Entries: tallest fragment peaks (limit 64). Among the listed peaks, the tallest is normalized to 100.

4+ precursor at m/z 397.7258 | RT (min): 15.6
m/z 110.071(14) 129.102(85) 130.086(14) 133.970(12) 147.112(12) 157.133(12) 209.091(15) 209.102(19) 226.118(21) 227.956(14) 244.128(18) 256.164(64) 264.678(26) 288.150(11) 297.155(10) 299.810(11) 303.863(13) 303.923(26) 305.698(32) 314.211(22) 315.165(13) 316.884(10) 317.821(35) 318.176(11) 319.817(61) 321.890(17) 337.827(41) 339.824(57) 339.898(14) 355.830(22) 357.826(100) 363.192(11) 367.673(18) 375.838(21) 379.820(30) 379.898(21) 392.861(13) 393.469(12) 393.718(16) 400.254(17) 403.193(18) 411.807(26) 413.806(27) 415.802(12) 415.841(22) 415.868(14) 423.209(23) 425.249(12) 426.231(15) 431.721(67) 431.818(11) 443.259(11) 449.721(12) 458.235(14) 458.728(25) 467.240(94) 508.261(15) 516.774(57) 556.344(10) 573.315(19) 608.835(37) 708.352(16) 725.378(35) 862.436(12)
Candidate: KDKAIVAHNRHGNK
How sure: secure, 99%
Modifications: none
Precursor error: -0.8 ppm
Explained intensity: 43%
Bond coverage: 9 of 13
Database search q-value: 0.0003
Protein's organism: Homo sapiens
Measured neutral mass: 1586.874 Da
Order not fixed by the main ion series: K1-D2, N9-H11, G12-N13
Assignments: 110.071 -> Imm-H; 129.102 -> y1-H2O; 130.086 -> y1-NH3; 147.112 -> y1; 226.118 -> b2-H2O; 244.128 -> b2; 288.150 -> y7+++; 315.165 -> int(DKA); 318.176 -> y3; 363.192 -> y6++; 393.469 -> p-NH3++++; 393.718 -> p-NH3++++ 13C; 423.209 -> y7-NH3++; 425.249 -> b4-H2O; 426.231 -> b4-NH3; 431.721 -> y7++; 443.259 -> b4; 458.728 -> y8-NH3++; 467.240 -> y8++; 508.261 -> y9-NH3++; 516.774 -> y9++; 556.344 -> b5; 573.315 -> y10++; 608.835 -> y11++; 708.352 -> y6-NH3; 725.378 -> y6; 862.436 -> y7

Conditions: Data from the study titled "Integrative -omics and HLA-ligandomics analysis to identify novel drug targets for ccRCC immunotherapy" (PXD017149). The analysed material came from Homo sapiens. Sample conditions: material: tumor tissue; clinical group: clear cell renal cell carcinoma; extract: HLA class II peptides (Tü39 and L243 immunoprecipitation). No protease was added before measurement. MS instrument: LTQ Orbitrap | fragmentation: HCD.